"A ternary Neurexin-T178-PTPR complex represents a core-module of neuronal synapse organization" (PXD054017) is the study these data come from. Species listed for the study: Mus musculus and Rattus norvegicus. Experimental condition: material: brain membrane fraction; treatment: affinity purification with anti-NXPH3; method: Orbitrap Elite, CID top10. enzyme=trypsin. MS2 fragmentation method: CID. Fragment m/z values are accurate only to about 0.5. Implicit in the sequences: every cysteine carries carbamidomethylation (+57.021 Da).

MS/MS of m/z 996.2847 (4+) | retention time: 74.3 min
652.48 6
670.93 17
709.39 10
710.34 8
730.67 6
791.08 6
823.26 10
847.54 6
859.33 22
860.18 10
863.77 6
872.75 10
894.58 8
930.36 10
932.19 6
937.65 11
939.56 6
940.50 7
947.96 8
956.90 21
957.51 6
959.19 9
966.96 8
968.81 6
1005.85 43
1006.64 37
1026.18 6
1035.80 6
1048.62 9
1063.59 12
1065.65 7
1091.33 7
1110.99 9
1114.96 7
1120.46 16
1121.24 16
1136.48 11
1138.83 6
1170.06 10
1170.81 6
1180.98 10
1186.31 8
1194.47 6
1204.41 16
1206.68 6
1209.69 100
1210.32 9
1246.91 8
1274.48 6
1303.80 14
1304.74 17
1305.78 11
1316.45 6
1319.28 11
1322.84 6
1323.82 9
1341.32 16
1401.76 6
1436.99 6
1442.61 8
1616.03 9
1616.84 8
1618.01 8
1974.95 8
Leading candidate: NSK[+27.9949]PEAGARPPAVPIMVNDPPVPALLWAQEVGHVLAGR - 0.15 / [+27.9949]-NSKPEAGARPPAVPIMVNDPPVPALLWAQEVGHVLAGR - 0.15 / NS[+27.9949]KPEAGARPPAVPIMVNDPPVPALLWAQEVGHVLAGR - 0.10
The doubt is over which residue is modified.
Neutral mass: 3981.110 Da
Peak labels (first sequence): y7 = 709.39, y9 = 937.65, y10 = 1065.65, y11 = 1136.48, y12 = 1322.84, y16++ = 859.33, y19++ = 1005.85, y19+++ = 670.93, y21++ = 1120.46, y22++ = 1170.06, b9 = 939.56, b12 = 1204.41, b13 = 1303.80, b16++ = 823.26, b17++ = 872.75, b20++ = 1035.80, b25++ = 1274.48, y10-NH3 = 1048.62, y12-H2O = 1304.74, b32+++ or y21-H2O++ = 1110.99, y12-H2O 13C = 1305.78